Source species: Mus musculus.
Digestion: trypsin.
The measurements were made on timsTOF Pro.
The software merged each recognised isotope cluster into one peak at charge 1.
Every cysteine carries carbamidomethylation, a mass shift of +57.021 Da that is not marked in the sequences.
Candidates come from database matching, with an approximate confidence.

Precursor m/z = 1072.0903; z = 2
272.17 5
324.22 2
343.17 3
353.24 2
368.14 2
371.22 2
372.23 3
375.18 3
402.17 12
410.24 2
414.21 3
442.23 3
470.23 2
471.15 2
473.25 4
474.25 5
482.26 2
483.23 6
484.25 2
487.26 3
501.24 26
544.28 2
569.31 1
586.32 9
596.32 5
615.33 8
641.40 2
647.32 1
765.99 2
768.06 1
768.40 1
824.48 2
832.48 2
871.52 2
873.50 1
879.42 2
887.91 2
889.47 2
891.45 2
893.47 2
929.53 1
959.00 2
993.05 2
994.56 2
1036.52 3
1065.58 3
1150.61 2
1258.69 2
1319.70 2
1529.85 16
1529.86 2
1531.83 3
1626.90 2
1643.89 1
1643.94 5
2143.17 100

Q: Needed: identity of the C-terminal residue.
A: Arginine, i.e. R.

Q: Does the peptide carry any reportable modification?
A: The answer is no.

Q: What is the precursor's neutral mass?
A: 2142.166 Da, from (m/z − 1.00728) × 2.

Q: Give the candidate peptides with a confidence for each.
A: SAGWVIPIGLLFCKLSEPR
Posterior probability: 99%
Competing matches: none

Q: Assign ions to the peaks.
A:
- p, 2143.17
- b5, 501.24
- y13, 1529.85
- b4, 402.17
- b5-18, 483.23
- y2, 272.17
- b6-18, 596.32
- a5, 473.25
- y8, 1036.52
- y11, 1319.70
- b8, 824.48
- y4-18, 470.23
- internal PIGLLF, 641.40
- b10, 994.56
- y15^2, 871.52
- y7, 889.47
- y17^2, 993.05

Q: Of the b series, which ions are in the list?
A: b4, b5, b8 and b10.

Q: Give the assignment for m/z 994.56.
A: At m/z 994.56 the ion is b10, which denotes the first 10 residues (SAGWVIPIGL), charge 1+.